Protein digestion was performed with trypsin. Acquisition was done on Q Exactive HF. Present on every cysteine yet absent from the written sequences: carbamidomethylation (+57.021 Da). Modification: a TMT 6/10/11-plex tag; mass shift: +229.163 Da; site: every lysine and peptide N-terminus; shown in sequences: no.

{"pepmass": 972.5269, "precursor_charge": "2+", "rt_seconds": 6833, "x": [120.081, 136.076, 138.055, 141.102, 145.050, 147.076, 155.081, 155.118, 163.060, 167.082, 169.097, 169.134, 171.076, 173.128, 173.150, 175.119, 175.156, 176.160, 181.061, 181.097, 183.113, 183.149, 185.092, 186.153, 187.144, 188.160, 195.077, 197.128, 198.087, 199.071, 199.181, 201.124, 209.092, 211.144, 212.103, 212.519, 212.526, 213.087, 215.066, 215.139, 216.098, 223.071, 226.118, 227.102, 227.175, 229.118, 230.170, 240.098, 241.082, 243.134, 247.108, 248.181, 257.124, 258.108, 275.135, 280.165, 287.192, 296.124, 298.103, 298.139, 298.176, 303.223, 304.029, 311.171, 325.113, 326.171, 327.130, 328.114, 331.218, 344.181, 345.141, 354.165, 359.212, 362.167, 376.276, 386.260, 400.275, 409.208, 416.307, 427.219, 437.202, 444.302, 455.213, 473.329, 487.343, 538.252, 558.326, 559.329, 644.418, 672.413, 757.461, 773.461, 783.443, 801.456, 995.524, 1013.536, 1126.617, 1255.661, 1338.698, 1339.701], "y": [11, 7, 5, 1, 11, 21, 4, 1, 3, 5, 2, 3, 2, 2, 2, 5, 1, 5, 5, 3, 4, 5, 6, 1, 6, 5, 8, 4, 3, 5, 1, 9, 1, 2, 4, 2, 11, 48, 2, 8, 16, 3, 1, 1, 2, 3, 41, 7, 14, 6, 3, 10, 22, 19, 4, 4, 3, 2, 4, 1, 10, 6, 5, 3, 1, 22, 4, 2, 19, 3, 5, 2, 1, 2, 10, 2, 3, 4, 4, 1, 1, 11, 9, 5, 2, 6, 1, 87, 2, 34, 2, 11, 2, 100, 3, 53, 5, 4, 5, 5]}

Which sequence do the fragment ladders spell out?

Since the precursor at m/z 972.5269 has charge 2+, its neutral mass is 1943.039 Da.

The y ions, taken from the C-terminus, build up from water plus a proton (19.018):
y1 147.076: +128.058 = Q
y2 275.135: +128.059 = Q
y3 362.167: +87.032 = S
Last y ion to whole peptide (MH+): 1581.88 = a gap, left open

From a start of one proton (1.007), the b ions read from the N-terminal end:
b1 331.218: +330.211 = T with the terminal +229.16
b2 444.302: +113.084 = L/I
b3 559.329: +115.027 = D
b4 672.413: +113.084 = L/I
b5 801.456: +129.043 = E
b7 1013.536: +212.080 = a gap that fits D + P (order open)
b8 1126.617: +113.081 = L/I
b9 1255.661: +129.044 = E

The complement of y 362.167 lies 327.23 from b 1255.661: a gap, left open

These steps get as far as TLDLE<212.080>LE<327.23>SQQ, leaving the gaps open. L = Leu or Ile.

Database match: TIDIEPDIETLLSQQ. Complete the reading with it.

The gap of 212.080 is PD, calculated 212.080.
The gap of 327.23 is TLL, calculated 327.216.
Whole peptide: calculated 1943.030 Da, measured 1943.039.

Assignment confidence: 99%
Identified fragments: 147.08 y1, 173.13 internal LS-CO, 183.11 internal LS-H2O, 185.09 internal PD-CO, 187.14 internal TL-CO, 197.13 internal TL-H2O, 198.09 internal SQ-H2O, 199.18 internal LL-CO, 201.12 internal LS, 209.09 internal EP-H2O, 213.09 internal PD, 215.14 internal TL, 216.10 internal SQ, 227.10 internal EP, 227.18 internal LL, 229.12 internal ID, 230.17 cleaved tag, 243.13 internal IE, 257.12 y2-H2O, 258.11 y2-NH3, 275.14 y2, 303.22 a1, 326.17 internal PDI, 331.22 b1, 344.18 internal IET, 345.14 y3-NH3, 362.17 y3, 416.31 a2, 444.30 b2, 455.21 internal DIEP, 559.33 b3, 644.42 a4, 672.41 b4, 773.46 a5, 783.44 b5-H2O, 801.46 b5, 995.52 b7-H2O, 1013.54 b7, 1126.62 b8, 1255.66 b9, 1338.70 b10-H2O, 1339.70 b10-H2O isotope